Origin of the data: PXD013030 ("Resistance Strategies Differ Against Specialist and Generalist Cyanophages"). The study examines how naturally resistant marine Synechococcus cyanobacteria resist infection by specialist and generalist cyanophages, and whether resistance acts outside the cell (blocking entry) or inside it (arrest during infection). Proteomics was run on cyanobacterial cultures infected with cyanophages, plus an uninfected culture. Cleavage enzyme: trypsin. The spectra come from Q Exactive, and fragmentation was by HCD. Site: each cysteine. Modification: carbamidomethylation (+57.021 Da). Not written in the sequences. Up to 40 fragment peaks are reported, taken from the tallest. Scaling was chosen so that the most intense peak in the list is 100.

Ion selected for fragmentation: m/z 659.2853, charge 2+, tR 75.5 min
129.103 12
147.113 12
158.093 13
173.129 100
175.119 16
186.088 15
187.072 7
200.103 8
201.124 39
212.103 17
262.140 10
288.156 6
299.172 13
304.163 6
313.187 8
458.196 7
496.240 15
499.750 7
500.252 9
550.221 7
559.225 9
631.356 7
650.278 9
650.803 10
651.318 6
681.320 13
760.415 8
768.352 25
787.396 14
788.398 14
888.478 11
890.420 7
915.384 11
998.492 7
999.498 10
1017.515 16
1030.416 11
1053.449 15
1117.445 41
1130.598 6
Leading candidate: SLSDM[Oxidation]SGQSFDK, 99%
Chemical formula: C53H84N14O23S | Precursor mass error: +0.5 ppm | Explained intensity: 64% | Cleavages seen: 8 of 11 | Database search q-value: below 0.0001 | Residues the ladder does not order: S1-L2, G7-Q8, S9-F10
Matched peaks: 147.113 (y(1)), 262.140 (y(2)), 496.240 (y(4)), 681.320 (y(6)), 768.352 (y(7)), 915.384 (y(8)), 458.196 (y(8)^2), 1030.416 (y(9)), 1117.445 (y(10)), 559.225 (y(10)^2), 201.124 (b(2)), 288.156 (b(3)), 550.221 (b(5)), 129.103 (y(1)-H2O), 1053.449 (y(10)-CH4SO), 173.129 (a(2)), 650.278 (parent-H2O^2), 158.093 (internal GQ-CO), 186.088 (internal GQ)